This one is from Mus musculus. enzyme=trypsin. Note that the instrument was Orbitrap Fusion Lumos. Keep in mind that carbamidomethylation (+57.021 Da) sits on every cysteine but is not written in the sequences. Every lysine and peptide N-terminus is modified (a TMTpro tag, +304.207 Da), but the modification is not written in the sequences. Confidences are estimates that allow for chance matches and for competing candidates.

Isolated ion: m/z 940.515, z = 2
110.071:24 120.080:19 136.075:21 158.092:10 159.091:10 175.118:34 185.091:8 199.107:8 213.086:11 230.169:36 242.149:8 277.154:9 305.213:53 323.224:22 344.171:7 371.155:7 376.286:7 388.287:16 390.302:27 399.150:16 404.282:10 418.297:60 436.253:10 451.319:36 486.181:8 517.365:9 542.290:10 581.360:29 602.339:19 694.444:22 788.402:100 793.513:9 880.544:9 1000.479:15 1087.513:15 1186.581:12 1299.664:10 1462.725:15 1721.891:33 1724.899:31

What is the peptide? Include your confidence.
LYLVSPDGEIQWR (confidence 0.99)

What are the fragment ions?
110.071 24 none
120.080 19 none
136.075 21 immonium Y
158.092 10 y1-NH3
159.091 10 immonium W
175.118 34 y1
185.091 8 SP internal
199.107 8 none
213.086 11 PD internal
230.169 36 none
242.149 8 IQ internal
277.154 9 YL internal
305.213 53 cleaved tag
323.224 22 none
344.171 7 y2-NH3
371.155 7 none
376.286 7 none
388.287 16 none
390.302 27 a1
399.150 16 PDGE internal
404.282 10 none
418.297 60 b1
436.253 10 none
451.319 36 none
486.181 8 none
517.365 9 none
542.290 10 none
581.360 29 b2
602.339 19 y4
694.444 22 b3
788.402 100 y6
793.513 9 b4
880.544 9 b5
1000.479 15 y8
1087.513 15 y9
1186.581 12 y10
1299.664 10 y11
1462.725 15 y12
1721.891 33 none
1724.899 31 none

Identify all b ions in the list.
b1, b2, b3, b4 and b5.